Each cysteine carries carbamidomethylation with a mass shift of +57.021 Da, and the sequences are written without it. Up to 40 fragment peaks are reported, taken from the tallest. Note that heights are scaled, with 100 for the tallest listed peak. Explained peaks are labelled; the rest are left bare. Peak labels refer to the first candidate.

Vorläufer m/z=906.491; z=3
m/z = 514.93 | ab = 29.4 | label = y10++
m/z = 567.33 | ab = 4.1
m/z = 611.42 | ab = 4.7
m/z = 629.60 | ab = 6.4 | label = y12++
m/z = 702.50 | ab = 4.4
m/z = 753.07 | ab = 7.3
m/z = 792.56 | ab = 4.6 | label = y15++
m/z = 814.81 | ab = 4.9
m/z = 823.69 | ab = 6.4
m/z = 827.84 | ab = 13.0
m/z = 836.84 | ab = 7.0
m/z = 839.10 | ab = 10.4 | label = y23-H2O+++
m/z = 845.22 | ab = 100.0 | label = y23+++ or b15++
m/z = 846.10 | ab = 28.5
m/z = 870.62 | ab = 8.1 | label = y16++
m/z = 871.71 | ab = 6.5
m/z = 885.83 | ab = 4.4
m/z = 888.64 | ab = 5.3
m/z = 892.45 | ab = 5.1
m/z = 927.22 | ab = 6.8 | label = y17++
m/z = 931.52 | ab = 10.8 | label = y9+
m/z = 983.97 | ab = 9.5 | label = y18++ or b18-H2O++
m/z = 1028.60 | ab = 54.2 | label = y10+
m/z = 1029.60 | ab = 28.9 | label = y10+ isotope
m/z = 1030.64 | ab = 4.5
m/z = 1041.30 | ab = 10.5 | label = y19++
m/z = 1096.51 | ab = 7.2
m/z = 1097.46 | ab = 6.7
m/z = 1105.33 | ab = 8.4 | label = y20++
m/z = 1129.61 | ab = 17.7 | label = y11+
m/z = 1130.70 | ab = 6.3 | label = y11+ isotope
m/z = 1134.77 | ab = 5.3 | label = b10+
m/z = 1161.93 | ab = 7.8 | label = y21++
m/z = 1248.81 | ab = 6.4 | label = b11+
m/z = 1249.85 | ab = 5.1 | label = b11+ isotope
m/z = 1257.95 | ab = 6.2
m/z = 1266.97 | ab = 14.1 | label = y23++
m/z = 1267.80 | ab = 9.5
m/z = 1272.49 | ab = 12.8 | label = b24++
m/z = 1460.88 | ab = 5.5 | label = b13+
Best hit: NAPLLQDLIRNPDKTPPTSAVSVDR - near certain
Modifications: none; Calculated mass: 2716.4508 Da; Matched intensity: 73%; Backbone bonds with an ion: 13 of 24; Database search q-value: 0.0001; Organism: Trypanosoma brucei; Order not shown by the fragments: N1-A2, P3-L4, D7-L8, P12-D13, P17-D24

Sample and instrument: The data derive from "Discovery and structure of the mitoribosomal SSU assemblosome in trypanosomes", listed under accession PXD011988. Taxon: Trypanosoma brucei brucei TREU927. The sample: strain: TREU927; material: affinity-purified mitoribosomal small subunit assembly intermediate. Proteins were digested with trypsin. Measurements were performed with LTQ Orbitrap Elite as the instrument. Fragments were measured at unit resolution, so match them within 0.5 m/z.